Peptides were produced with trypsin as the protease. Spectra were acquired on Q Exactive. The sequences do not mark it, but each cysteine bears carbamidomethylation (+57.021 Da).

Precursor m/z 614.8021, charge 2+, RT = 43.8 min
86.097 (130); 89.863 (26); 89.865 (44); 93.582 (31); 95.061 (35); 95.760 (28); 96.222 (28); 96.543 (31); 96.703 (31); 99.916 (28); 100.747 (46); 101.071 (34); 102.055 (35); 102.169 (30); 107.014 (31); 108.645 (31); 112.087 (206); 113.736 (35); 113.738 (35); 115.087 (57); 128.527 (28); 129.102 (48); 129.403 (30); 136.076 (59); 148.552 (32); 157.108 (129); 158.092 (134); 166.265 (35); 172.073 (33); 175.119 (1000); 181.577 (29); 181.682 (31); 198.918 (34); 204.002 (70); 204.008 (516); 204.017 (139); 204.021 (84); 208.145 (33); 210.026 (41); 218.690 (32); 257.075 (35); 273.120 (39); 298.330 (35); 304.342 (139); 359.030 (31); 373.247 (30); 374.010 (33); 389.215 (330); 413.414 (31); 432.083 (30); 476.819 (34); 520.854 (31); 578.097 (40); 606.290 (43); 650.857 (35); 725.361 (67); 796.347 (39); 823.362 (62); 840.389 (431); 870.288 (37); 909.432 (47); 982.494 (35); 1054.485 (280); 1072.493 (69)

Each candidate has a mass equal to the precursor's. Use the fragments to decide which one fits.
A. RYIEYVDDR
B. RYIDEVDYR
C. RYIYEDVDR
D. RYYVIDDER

C, namely RYIYEDVDR. The counts of b and y ions that match are 6 for A, 5 for B, 8 for C and 4 for D.

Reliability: near certain, 99%
Ions assigned: y1 at 175.119 | b6 at 840.389 | y3 at 389.215 | b8 at 1054.485 | imm R-NH3 at 112.087 | y1-NH3 at 158.092 | imm L/I at 86.097 | y1-H2O at 157.108 | y8 at 1072.493 | b5 at 725.361 | b6-NH3 at 823.362 | imm Y at 136.076 | y7 at 909.432 | p-NH3 2+ at 606.290 | y6 at 796.347 | y2-NH3 at 273.120 | imm E at 102.055